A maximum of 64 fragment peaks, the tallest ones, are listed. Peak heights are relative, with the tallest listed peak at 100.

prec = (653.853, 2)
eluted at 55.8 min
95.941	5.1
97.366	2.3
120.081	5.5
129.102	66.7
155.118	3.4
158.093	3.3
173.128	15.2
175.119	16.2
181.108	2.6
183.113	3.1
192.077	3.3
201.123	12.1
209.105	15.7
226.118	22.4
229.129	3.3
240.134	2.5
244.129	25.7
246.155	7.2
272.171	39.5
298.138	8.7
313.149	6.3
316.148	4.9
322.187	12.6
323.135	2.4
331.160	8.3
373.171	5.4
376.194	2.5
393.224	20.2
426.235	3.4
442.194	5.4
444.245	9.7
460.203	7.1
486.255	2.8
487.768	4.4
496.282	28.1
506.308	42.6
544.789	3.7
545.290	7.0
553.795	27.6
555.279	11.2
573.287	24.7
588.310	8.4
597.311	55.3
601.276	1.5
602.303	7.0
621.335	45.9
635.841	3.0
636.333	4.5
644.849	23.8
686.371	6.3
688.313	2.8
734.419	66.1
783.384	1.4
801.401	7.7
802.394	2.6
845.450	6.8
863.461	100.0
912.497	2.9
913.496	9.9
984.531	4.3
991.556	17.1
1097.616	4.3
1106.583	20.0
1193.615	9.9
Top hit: LSDKEIDLFAR, confident, 99%
Mods: none | Chemical formula: C58H95N15O19 | Calculated mass: 1305.6929 Da | Species: Paracoccus denitrificans | Observed mass: 1305.691 Da
Annotated peaks: 863.461 = y7; 734.419 = y6; 597.311 = y10²⁺; 621.335 = y5; 506.308 = y4; 496.282 = y8²⁺; 553.795 = y9²⁺; 244.129 = internal DK; 573.287 = b5; 644.849 = precursor-H2O²⁺; 393.224 = y3; 1106.583 = y9; 991.556 = y8; 175.119 = y1; 173.128 = a2; 201.123 = b2; 555.279 = b5-H2O; 1193.615 = y10; 444.245 = b4; 298.138 = b3-H2O; 588.310 = y10-H2O²⁺; 331.160 = internal SDK; 801.401 = b7; 246.155 = y2; 460.203 = internal SDKE; 545.290 = a5; 845.450 = y7-H2O; 686.371 = b6; 313.149 = internal SDK-H2O; 120.081 = imm F; 373.171 = internal DKE; 316.148 = b3; 487.768 = y8-NH3²⁺; 544.789 = y9-H2O²⁺; 426.235 = b4-H2O; 158.093 = y1-NH3; 229.129 = y2-NH3; 183.113 = b2-H2O; 486.255 = internal DKEI; 376.194 = y3-NH3; 783.384 = b7-H2O

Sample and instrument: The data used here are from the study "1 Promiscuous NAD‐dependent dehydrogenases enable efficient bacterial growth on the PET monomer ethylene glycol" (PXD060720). Organism of origin: Paracoccus denitrificans SD1. Experimental condition: material: cells. Proteins were proteolysed with trypsin. Mass spectrometer Orbitrap Exploris 480, fragmentation HCD.